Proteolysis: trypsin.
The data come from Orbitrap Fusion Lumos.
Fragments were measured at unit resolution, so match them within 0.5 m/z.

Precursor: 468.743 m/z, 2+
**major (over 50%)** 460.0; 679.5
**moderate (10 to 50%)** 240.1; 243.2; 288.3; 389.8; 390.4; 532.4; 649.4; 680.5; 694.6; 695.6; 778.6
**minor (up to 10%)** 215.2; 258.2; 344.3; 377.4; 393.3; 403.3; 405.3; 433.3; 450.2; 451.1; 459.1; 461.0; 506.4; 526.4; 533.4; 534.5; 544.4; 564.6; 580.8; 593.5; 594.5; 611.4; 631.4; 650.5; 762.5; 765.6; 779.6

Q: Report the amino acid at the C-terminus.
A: That is arginine (R).

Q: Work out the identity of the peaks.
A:
ion	m/z
y2	288.3
y3	403.3
y4	532.4
y5	679.5
y6	778.6
y6++	389.8
b3	258.2
b4	405.3
b6	649.4
b7	762.5
b3-H2O	240.1
b6-H2O	631.4
p-H2O++	460.0
y4 isotope	533.4
b6 isotope	650.5
y5 isotope	680.5
y6 isotope	779.6

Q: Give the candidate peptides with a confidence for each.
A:
  ASVFEDIR (99%)

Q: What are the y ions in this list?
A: y2, y3, y4, y5 and y6.

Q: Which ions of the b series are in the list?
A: b3, b4, b6 and b7.